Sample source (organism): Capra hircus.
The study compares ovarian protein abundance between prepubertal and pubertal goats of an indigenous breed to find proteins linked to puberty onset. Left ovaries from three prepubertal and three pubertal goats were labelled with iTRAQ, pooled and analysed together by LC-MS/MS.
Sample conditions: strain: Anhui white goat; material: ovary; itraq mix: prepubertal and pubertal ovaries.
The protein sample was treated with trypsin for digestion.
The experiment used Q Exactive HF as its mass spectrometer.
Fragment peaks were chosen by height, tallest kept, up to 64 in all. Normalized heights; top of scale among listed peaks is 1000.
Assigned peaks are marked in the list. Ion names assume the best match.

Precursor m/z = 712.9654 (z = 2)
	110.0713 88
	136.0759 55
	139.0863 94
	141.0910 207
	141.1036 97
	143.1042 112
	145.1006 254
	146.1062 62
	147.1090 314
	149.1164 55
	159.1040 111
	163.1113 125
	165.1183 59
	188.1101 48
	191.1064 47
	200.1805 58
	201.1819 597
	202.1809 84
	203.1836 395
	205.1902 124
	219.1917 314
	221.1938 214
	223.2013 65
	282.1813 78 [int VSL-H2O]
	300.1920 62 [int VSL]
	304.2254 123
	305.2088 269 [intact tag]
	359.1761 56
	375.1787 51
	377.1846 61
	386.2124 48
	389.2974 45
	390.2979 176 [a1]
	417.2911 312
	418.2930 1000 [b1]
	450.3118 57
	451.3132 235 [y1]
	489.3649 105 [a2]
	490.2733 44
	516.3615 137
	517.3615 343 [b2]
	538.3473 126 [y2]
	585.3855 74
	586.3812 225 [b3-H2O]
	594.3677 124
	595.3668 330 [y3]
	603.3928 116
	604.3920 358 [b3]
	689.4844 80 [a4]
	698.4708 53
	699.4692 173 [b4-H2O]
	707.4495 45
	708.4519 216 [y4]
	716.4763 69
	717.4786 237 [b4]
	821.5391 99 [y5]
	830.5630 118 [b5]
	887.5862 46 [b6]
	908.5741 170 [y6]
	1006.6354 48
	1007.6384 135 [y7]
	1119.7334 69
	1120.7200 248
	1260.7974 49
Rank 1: [iTRAQ8plex]-LVSLIGSK[iTRAQ8plex]
Certainty: 99%
Mods: an iTRAQ 8-plex tag on the N-terminus and an iTRAQ 8-plex tag on K8
Monoisotopic mass: 1423.9224 Da
Bonds covered: 7 of 7
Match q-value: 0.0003
Species: Capra hircus
Measured neutral mass: 1423.916 Da